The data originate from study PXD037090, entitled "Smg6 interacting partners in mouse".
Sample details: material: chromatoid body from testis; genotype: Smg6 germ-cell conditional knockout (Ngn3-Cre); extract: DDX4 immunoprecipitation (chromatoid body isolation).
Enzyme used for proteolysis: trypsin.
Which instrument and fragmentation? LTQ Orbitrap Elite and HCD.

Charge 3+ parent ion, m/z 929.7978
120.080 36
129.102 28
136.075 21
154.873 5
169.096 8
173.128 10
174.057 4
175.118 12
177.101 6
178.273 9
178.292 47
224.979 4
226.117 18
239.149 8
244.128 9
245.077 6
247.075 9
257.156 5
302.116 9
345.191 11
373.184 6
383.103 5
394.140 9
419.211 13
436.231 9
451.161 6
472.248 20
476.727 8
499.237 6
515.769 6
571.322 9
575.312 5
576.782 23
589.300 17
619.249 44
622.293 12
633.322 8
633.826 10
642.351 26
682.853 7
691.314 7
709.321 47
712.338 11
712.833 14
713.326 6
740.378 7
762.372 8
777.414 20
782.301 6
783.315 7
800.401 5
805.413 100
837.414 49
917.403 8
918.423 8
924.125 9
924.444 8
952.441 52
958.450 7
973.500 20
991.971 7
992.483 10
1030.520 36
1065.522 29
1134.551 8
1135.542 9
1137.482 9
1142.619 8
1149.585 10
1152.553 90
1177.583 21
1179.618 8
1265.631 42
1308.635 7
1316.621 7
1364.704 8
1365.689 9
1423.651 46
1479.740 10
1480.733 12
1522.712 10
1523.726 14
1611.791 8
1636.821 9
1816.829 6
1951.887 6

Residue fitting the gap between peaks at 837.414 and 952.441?
With a residue mass of 115.027, aspartate (D) matches the gap of 115.027.

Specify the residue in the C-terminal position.
Residue: arginine (R).

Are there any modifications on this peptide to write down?
No modification to report.

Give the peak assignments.
175.118 is y1 +R | 436.231 is y3 +NF | 622.293 is y5 +GE | 709.321 is y6 +S | 837.414 is y7 +K | 419.211 is y7++ | 952.441 is y8 +D | 476.727 is y8++ | 1065.522 is y9 +I | 1152.553 is y10 +S | 576.782 is y10++ | 1265.631 is y11 +I | 633.322 is y11++ | 1364.704 is y12 +V | 682.853 is y12++ | 1479.740 is y13 +D | 740.378 is y13++ | 991.971 is y18++ | 472.248 is b4 | 571.322 is b5 +V | 642.351 is b6 +A | 805.413 is b7 +Y | 973.500 is b9 +PA | 1030.520 is b10 +G | 515.769 is b10++ | 1177.583 is b11 +F | 589.300 is b11++ | 1308.635 is b12 +M | 1423.651 is b13 +D | 712.338 is b13++ | 1522.712 is b14 +V | 691.314 is y6-H2O | 1134.551 is y10-H2O | 1135.542 is y10-NH3 | 239.149 is b2-NH3 | 120.080 is b2-NH3++ | 777.414 is a7 | 924.125 is precursor-NH3+++ | 169.096 is int PA | 226.117 is int PAG | 244.128 is int DK | 247.075 is int MD | 373.184 is int PAGF | 394.140 is int FMD | 451.161 is int GFMD | 619.249 is int PAGFMD | 136.075 is imm. Y | 633.826 is y11++ M+1 | 712.833 is b13++ M+1 | 1480.733 is y13 M+1 | 1523.726 is b14 M+1

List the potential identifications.
VRTDVAYPAGFMDVISIDKSGENFR
Assignment confidence: 0.99